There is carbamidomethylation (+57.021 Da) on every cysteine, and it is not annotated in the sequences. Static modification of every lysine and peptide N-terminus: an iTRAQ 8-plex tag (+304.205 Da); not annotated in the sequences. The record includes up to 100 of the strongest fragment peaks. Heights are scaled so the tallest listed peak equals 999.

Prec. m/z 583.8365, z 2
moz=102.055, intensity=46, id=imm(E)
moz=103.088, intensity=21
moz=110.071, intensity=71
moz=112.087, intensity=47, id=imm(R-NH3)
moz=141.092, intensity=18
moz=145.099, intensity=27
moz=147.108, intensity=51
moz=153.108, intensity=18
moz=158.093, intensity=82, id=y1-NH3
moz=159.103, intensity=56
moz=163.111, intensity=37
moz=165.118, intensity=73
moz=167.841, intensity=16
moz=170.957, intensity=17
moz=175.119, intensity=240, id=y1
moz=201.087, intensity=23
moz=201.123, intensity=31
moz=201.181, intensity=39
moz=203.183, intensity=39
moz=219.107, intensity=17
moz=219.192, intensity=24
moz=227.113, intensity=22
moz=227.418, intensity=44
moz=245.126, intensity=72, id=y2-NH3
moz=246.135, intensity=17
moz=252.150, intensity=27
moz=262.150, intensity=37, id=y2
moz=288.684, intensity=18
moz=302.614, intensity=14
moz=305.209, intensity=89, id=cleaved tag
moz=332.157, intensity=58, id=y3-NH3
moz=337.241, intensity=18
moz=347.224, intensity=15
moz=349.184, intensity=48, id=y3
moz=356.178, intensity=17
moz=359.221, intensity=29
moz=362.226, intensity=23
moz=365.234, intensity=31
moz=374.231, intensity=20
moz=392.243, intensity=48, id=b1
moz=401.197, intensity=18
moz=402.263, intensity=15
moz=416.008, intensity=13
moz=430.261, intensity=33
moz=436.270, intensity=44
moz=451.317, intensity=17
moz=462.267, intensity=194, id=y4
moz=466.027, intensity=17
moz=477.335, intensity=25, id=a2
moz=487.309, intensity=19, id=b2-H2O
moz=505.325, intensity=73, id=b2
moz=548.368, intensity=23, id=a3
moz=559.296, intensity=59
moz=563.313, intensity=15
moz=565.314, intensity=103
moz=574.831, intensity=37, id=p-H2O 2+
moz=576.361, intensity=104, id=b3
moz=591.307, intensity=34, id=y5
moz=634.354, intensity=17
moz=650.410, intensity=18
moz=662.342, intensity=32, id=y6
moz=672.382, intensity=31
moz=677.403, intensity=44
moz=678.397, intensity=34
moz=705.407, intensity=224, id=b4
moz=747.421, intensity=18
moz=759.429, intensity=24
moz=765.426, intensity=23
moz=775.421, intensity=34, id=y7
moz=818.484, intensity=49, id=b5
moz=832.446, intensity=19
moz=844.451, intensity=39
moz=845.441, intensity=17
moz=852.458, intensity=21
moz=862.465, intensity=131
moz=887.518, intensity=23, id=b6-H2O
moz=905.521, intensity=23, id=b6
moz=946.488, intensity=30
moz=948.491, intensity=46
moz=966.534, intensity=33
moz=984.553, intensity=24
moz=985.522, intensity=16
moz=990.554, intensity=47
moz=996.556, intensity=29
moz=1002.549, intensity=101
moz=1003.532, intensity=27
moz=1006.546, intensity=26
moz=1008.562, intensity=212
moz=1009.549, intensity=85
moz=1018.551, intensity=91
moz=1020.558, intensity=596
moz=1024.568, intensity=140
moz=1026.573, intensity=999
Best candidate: SLAELSSR (99%)
Formula: C42[13C]7H87N14[15N]O17
Calculated monoisotopic mass: 1165.6610 Da
Mass error: -2.1 ppm
Matched intensity: 29%
Precursor neutral mass: 1165.658 Da
Order not shown by the fragments: none

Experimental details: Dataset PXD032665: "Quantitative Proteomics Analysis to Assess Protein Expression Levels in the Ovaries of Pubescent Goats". Sampled organism(s): Capra hircus. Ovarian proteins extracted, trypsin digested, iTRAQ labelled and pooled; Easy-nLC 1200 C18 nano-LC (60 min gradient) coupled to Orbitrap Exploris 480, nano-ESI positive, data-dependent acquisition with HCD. For digestion, trypsin was used.